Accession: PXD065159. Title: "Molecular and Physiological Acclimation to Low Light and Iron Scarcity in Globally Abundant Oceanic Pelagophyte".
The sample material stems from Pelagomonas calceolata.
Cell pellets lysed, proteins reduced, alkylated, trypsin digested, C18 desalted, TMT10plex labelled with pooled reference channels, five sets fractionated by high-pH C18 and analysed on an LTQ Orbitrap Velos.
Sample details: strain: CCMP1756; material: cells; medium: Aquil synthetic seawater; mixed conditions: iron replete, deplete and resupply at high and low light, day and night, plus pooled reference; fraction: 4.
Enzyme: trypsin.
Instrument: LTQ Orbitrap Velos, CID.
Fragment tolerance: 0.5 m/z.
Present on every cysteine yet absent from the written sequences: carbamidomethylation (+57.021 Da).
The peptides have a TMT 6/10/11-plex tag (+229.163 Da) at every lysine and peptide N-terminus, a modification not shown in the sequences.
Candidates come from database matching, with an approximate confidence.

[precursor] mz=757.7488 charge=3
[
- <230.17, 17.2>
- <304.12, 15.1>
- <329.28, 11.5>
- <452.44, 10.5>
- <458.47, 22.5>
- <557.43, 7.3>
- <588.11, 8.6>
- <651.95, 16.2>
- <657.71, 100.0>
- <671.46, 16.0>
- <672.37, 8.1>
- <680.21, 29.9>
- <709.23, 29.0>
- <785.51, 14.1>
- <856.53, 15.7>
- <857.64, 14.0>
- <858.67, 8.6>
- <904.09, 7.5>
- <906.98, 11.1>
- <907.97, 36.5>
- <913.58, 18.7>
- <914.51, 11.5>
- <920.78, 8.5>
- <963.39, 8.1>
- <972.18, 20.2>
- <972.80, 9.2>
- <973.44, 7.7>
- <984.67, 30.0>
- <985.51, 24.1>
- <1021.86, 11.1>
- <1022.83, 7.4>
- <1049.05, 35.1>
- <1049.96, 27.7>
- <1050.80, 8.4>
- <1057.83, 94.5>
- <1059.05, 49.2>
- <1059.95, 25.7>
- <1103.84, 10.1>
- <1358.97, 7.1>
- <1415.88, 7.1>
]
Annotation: 304.12 y2 +ER | 452.44 y5^2 +LKE | 1103.84 y7 +AE | 588.11 y8^2 +A | 1358.97 y10 +PS | 680.21 y10^2 | 1415.88 y11 +G | 907.97 y15^2 | 972.18 y16^2 +E | 329.28 b1 +V | 458.47 b2 +E | 557.43 b3 +V | 671.46 b4 +N | 785.51 b5 +N | 856.53 b6 +A | 913.58 b7 +G | 984.67 b15^2 | 1049.05 b16^2 +E | 672.37 b4 isotope | 914.51 b7 isotope
Call: VEVNNAGPSAAELKEER, probability 0.99
Elemental formula: C91[13C]8H165N25[15N]2O33
Monoisotopic mass: 2270.2272 Da
Error: -1.2 ppm
Explained intensity: 41%
Bonds covered: 12 of 16
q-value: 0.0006
Protein match: FMN hydroxy acid dehydrogenase domain-containing protein (PCAL00307_LOCUS3964, A0A7S3ZN43)
Protein positions: 33-49